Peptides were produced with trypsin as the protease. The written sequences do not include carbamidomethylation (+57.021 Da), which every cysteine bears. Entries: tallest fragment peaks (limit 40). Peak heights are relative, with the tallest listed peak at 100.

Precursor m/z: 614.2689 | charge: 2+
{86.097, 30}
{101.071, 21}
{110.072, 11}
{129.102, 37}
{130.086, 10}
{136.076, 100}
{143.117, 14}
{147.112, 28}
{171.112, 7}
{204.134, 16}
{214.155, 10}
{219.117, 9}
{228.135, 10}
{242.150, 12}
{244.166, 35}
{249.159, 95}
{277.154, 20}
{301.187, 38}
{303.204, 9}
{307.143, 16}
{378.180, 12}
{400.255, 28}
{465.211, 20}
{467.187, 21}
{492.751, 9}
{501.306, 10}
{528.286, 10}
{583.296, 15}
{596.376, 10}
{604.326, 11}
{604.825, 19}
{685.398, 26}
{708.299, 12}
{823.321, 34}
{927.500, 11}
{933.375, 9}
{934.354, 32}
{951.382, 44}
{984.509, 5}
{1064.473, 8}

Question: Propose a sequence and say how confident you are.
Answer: YLQDNESACK
How sure: firm, 99%

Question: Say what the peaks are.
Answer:
147.112: y1
307.143: y2
378.180: y3
465.211: y4
708.299: y6
823.321: y7
951.382: y8
1064.473: y9
277.154: b2
129.102: y1-H2O
130.086: y1-NH3
933.375: y8-H2O
934.354: y8-NH3
467.187: y8-H2O++
249.159: a2
214.155: internal LQ-CO
242.150: internal LQ
86.097: imm(L/I)
101.071: imm(Q)
136.076: imm(Y)

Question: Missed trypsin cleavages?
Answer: None were missed.

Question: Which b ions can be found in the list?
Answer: b2.

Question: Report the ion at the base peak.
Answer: m/z: 136.076 | Ion: imm(Y) | Description: the immonium ion of tyrosine

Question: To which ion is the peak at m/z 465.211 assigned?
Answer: The signal at m/z 465.211 is annotated y4: the last 4 residues (SACK), charge 1+.